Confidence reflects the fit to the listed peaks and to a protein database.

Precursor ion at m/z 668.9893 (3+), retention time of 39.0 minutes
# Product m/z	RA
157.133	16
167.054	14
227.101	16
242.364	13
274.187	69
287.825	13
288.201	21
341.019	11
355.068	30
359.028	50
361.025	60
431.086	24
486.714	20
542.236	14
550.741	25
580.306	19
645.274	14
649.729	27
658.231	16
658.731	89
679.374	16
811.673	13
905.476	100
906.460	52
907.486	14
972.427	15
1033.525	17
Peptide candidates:
- GSEHPHQAQQPEVYELR (90%)
Formula: C86H129N27O29 | Monoisotopic mass: 2003.9450 Da | Error: +0.6 ppm | Intensity explained: 33% | Bonds covered: 6 of 16 | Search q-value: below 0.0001 | Taxon: Bacillus atrophaeus | Observed mass: 2003.946 Da | Residues whose order the peaks leave open: G1-H6, Q7-Q9, P11-E12, Y14-E15, L16-R17
Marked peaks: 288.201 = y2; 486.714 = b9^2; 542.236 = b10-NH3^2; 550.741 = b10^2; 580.306 = y4; 645.274 = b6; 679.374 = y5; 905.476 = y7; 972.427 = b9; 1033.525 = y8

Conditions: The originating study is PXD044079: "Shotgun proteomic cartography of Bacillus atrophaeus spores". In terms of species, the sample is from Bacillus atrophaeus ATCC 9372. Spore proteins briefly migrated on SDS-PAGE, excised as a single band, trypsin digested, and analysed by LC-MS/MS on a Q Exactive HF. Experimental condition: strain: ATCC 9372; material: spores; extract: SDS-PAGE single band, trypsin digest. Peptides were generated by digestion with trypsin. The instrument was Q Exactive HF.